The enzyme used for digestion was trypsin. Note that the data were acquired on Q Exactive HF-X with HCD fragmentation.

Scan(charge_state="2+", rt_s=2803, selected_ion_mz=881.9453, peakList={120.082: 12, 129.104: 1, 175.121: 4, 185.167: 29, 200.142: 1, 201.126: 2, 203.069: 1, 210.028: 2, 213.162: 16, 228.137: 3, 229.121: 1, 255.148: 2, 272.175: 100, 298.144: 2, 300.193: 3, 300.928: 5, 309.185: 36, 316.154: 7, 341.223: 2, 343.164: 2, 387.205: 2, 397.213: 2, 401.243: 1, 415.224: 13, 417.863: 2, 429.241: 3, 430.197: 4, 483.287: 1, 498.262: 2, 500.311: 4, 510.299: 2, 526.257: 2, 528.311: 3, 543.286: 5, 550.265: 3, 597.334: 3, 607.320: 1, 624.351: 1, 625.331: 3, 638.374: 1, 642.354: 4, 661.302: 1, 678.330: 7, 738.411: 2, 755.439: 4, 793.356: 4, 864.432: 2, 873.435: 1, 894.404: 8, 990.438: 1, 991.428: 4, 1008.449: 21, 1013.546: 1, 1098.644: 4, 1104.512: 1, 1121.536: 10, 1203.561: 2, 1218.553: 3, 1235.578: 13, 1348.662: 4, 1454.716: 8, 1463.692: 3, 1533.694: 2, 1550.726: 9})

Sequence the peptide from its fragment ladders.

Taking the precursor at m/z 881.9453 with its charge of 2+, we get a neutral mass of 1761.876 Da.

y-ion ladder, read starting at the C-terminus, from H2O plus a proton (19.018):
y1 175.121: +156.103 = R
y2 272.175: +97.054 = P
y3 387.205: +115.030 = D
y4 550.265: +163.060 = Y
y5 678.330: +128.065 = Q
y6 793.356: +115.026 = D
y7 894.404: +101.048 = T
y8 1008.449: +114.045 = N
y9 1121.536: +113.087 = L/I
y10 1235.578: +114.042 = N
y11 1348.662: +113.084 = L/I
y12 1463.692: +115.030 = D
y13 1550.726: +87.034 = S
From the last y ion up to MH+: 212.16 = a gap (could be L/I + V, in either order)

b ladder from the N-terminus, baseline proton = 1.007:
b2 213.162: +212.155 = a gap (could be L/I + V, in either order)
b3 300.193: +87.031 = S
b4 415.224: +115.031 = D
b5 528.311: +113.087 = L/I
b6 642.354: +114.043 = N
b7 755.439: +113.085 = L/I

Together the steps give (212.155 Da)SDLNLNTDQYDPR, with each open stretch written as its mass. L stands for leucine or isoleucine, which have the same mass.

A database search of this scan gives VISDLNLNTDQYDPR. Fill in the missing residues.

212.155: VI, 212.152 by calculation
The peptide's calculated mass is 1761.853 Da.

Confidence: confident
Peaks accounted for: y1 175.121, a2 185.167, internal LN-CO 200.142, internal IS 201.126, internal SD 203.069, b2 213.162, internal LN 228.137, internal DL 229.121, y2-NH3 255.148, y2 272.175, internal ISD-H2O 298.144, b3 300.193, internal ISD 316.154, internal LNL 341.223, internal DLN 343.164, y3 387.205, b4-H2O 397.213, b4 415.224, internal ISDL 429.241, internal SDLN 430.197, a5 500.311, b5-H2O 510.299, b5 528.311, y4 550.265, b6-NH3 625.331, b6 642.354, y5-NH3 661.302, y5 678.330, b7-NH3 738.411, b7 755.439, y6 793.356, precursor-NH3 2+ 873.435, y7 894.404, y8-H2O 990.438, y8-NH3 991.428, y8 1008.449, y9-NH3 1104.512, y9 1121.536, y10-NH3 1218.553, y10 1235.578, y11 1348.662, y12 1463.692, y13-NH3 1533.694, y13 1550.726